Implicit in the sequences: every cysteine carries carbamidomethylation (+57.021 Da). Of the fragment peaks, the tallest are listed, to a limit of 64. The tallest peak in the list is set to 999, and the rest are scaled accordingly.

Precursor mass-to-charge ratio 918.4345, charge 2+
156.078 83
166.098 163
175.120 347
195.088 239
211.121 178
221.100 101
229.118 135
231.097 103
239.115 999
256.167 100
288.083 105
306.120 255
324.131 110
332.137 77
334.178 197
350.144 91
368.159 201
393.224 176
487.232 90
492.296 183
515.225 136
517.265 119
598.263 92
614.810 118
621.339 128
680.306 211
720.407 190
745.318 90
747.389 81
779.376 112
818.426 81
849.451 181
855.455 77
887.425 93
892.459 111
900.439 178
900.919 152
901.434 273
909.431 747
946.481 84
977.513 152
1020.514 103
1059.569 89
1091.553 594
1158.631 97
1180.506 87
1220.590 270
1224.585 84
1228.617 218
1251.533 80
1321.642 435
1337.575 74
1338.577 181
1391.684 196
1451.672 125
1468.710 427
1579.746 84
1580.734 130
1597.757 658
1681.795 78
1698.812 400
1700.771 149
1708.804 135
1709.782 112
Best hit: HTEFTENQEVEVFAR (0.99)
Formula: C80H118N22O28; Mass error: +3.2 ppm; Explained intensity: 60%; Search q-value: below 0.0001
Assigned peaks:
239.115,b2
909.431,precursor-H2O++
1597.757,y13
1091.553,y9
1321.642,y11
1468.710,y12
1698.812,y14
175.120,y1
1220.590,y10
368.159,b3
720.407,y6
492.296,y4
849.451,y7
211.121,a2
393.224,y3
977.513,y8
515.225,b4
229.118,internal-EV
1580.734,y13-NH3
621.339,y5
1451.672,y12-NH3
231.097,internal-TE
598.263,b5-H2O
350.144,b3-H2O
487.232,a4
745.318,b6
1579.746,y13-H2O

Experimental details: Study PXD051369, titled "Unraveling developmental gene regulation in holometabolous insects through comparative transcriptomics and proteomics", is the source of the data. Sample species: Bombyx mori. Developmental time course of the silkworm Bombyx mori covering egg, larval, pupal and adult stages, profiled by paired proteomics and 3' RNA-seq from the same whole-animal samples. Five pooled replicates per timepoint were measured by label-free single-shot proteomics to characterise stage-specific protein dynamics and compare them with transcripts and with Drosophila melanogaster. Conditions of this sample: material: whole animal; time: pupa, day 3 post-pupation; stage: pupa. Protease: trypsin. Fragmentation was carried out by HCD, with Orbitrap Exploris 480 as the instrument.